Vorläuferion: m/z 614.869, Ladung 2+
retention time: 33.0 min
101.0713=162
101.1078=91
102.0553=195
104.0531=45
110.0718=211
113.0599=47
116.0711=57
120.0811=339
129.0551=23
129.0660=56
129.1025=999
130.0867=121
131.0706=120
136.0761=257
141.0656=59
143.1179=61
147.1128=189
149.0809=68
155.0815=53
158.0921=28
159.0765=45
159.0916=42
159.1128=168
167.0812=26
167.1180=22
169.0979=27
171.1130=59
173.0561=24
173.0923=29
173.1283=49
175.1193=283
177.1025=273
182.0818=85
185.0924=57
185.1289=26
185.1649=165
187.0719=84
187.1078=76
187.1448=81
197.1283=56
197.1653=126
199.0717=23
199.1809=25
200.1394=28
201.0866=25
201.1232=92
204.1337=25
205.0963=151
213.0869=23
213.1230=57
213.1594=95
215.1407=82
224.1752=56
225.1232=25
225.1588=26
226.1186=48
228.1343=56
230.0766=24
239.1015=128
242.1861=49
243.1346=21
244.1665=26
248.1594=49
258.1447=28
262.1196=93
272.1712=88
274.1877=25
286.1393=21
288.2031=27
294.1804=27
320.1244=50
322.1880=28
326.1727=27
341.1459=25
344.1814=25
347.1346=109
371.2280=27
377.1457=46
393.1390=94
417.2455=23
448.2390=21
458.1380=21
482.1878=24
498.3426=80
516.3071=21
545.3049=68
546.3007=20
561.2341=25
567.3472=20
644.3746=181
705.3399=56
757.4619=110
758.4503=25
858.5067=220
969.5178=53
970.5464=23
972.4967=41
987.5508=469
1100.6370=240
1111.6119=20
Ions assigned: 101.0713 is imm Q | 101.1078 is a(1)+ | 102.0553 is imm E | 158.0921 is y(1)-NH3+ | 175.1193 is y(1)+ | 224.1752 is b(2)-H2O+ | 225.1588 is b(2)-NH3+ | 242.1861 is b(2)+ | 326.1727 is int. LET-H2O | 344.1814 is int. LET | 371.2280 is b(3)+ | 417.2455 is y(3)+ | 545.3049 is y(4)+ | 567.3472 is b(5)-H2O+ | 644.3746 is y(5)+ | 757.4619 is y(6)+ | 858.5067 is y(7)+ | 987.5508 is y(8)+ | 1100.6370 is y(9)+
Best hit: KLETIVQLER, very high, 99%
Modifications: none | Monoisotopic mass: 1227.7187 Da | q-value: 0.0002 | Species: Homo sapiens | Observed mass: 1227.723 Da

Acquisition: The sample was obtained from Homo sapiens. Conditions of this sample: strain: Fujioka; material: cultured cells, crosslinked nuclear lysate; clinical group: acute myeloid leukemia; treatment: FOXC1 antibody pull-down; extract: RIME immunoprecipitate. The digest was prepared with trypsin. The peptide ions were fragmented by HCD; the mass spectrometer was Q Exactive.